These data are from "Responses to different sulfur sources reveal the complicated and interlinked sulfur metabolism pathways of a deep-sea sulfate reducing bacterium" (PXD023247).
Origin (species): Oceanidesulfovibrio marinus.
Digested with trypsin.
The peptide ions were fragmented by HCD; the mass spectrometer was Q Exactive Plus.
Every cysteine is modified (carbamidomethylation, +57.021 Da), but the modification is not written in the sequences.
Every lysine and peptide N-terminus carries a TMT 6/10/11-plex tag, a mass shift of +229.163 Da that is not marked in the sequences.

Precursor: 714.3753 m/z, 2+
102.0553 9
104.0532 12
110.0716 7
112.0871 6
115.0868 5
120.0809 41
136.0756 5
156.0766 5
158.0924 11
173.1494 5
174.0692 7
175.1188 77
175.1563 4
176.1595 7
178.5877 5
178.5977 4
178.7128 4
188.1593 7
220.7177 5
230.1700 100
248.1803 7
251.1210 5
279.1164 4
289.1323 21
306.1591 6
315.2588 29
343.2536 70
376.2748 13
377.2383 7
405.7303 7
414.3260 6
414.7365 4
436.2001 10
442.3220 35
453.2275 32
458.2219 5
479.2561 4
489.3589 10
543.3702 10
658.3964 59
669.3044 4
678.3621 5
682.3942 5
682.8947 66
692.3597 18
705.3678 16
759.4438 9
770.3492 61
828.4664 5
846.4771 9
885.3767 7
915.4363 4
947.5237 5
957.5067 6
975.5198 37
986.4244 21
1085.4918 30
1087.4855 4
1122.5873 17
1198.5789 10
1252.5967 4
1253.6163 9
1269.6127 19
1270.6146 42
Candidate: LVTDTSEFMR - almost certain
PTMs: only the fixed ones; Molecular formula: C59[13C]4H103N14[15N]O20S; Error: +2.2 ppm; Explained intensity: 72%; Bonds covered: 9 of 9; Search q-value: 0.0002; Protein match: Serine/threonine protein kinase (DQK91_17590, A0A6P1ZDN5); Residues: 24-33; Protein's organism: Oceanidesulfovibrio marinus; Neutral mass: 1426.736 Da; Order not shown by the fragments: none
Interpreted peaks: {"immonium E": 102.0553, "immonium M": 104.0532, "immonium R-NH3": 112.0871, "immonium F": 120.0809, "y1-NH3": 158.0924, "y1": 175.1188, "whole tag": 230.1700, "int(FM-CO)": 251.1210, "int(FM)": 279.1164, "y2-NH3": 289.1323, "y2": 306.1591, "a1": 315.2588, "b1": 343.2536, "a2": 414.3260, "y3-NH3": 436.2001, "b2": 442.3220, "y3": 453.2275, "b3": 543.3702, "b4": 658.3964, "y5": 669.3044, "precursor-H2O²⁺": 705.3678, "b5": 759.4438, "y6": 770.3492, "b6-H2O": 828.4664, "b6": 846.4771, "y7": 885.3767, "a7": 947.5237, "b7-H2O": 957.5067, "b7": 975.5198, "y8": 986.4244, "y9": 1085.4918, "b8": 1122.5873, "b9": 1253.6163}